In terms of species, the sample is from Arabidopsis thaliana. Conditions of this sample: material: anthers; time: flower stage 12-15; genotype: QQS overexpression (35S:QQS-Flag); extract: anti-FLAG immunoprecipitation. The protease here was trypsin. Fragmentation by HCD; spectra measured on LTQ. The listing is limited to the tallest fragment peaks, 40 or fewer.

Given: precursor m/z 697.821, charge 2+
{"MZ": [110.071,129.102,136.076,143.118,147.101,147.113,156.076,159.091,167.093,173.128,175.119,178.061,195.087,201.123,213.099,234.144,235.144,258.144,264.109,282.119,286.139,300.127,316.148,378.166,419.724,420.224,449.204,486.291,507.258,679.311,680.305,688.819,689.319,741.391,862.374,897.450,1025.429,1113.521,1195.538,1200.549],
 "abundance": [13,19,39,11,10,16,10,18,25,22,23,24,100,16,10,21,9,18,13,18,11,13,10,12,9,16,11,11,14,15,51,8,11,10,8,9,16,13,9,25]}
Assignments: y1 = 147.113, y2 = 234.144, y3 = 420.224, y4 = 507.258, y8 = 897.450, y10 = 1113.521, y11 = 1200.549, b2 = 195.087, b3 = 282.119, y1-H2O = 129.102, b3-H2O = 264.109, a2 = 167.093, p-H2O++ = 688.819, internal-LS-CO = 173.128, internal-LS = 201.123, internal-GLS = 258.144, immonium H = 110.071, immonium Y = 136.076, immonium W = 159.091, p-H2O++ iso1 = 689.319
Top hit: GHSSEGYGLSWSK (99%)
Cleavages seen: 7 of 12
Observed mass: 1393.627 Da